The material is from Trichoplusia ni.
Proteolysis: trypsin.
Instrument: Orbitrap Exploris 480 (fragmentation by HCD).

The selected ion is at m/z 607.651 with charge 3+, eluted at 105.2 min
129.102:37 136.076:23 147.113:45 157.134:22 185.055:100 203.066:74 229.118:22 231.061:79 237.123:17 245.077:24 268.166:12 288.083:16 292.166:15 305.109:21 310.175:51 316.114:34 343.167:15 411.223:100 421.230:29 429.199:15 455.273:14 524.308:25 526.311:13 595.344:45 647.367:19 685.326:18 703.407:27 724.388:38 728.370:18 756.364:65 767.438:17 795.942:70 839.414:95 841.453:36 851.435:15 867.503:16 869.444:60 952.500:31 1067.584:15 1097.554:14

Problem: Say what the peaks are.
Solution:
147.113: y1
310.175: y2
411.223: y3
524.308: y4
595.344: y5
724.388: y6
839.414: y7
952.500: y8
703.407: y12²⁺
767.438: y13²⁺
795.942: y14²⁺
231.061: b2
288.083: b3
685.326: b6
343.167: b6²⁺
756.364: b7
869.444: b8
1097.554: b10
129.102: y1-H2O
292.166: y2-H2O
851.435: b8-H2O
203.066: a2
728.370: a7
841.453: a8
229.118: int(LD)
245.077: int(DE)
316.114: int(DEA)
429.199: int(LDEA)
455.273: int(GQLR)
136.076: imm(Y)

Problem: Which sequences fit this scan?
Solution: DDGQLRALLDEAITYK, probability 99%

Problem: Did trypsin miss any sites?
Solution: After R6; 1 in total.

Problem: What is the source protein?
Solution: Uncharacterized protein LOC113496765 (LOC113496765, A0A7E5VU75), residues 63 to 78 (shared; other genes: 1).